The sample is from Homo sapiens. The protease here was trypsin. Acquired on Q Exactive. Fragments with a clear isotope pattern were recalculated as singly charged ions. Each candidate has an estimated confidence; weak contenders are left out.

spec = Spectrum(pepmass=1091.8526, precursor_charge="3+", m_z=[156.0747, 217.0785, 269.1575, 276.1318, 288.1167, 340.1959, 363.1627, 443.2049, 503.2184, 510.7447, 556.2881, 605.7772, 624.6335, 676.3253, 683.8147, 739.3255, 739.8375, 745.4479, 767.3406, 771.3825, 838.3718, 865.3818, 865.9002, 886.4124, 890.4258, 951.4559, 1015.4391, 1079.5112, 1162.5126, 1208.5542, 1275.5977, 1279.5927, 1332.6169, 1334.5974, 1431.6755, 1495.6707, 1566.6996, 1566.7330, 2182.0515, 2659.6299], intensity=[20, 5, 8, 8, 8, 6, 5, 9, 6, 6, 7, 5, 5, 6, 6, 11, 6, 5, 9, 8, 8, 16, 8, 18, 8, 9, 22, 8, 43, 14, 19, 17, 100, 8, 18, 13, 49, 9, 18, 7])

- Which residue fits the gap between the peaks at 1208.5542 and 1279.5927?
  The interval measures 71.0385 and matches alanine (A), residue mass 71.0371.

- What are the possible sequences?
  FQSSAVM[Oxidation]ALQEASEAYLVGLFEDTNLCAIH
Posterior probability: 0.99

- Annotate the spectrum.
  1332.6169 = y(12); 1566.6996 = b(15); 1162.5126 = y(10); 1015.4391 = y(9); 156.0747 = y(1); 1275.5977 = y(11); 1431.6755 = y(13); 1279.5927 = b(12); 1208.5542 = b(11); 1495.6707 = b(14); 443.2049 = y(4); 951.4559 = b(9); 767.3406 = b(7); 771.3825 = y(7); 276.1318 = b(2); 838.3718 = b(8); 1079.5112 = b(10); 288.1167 = int. EAS; 269.1575 = y(2); 556.2881 = y(5); 503.2184 = b(5)-H2O; 340.1959 = y(3); 363.1627 = b(3); 217.0785 = int. SE

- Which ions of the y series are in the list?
  y1, y2, y3, y4, y5, y7, y9, y10, y11, y12 and y13.

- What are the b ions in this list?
  b2, b3, b7, b8, b9, b10, b11, b12, b14 and b15.

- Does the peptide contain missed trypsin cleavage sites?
  None.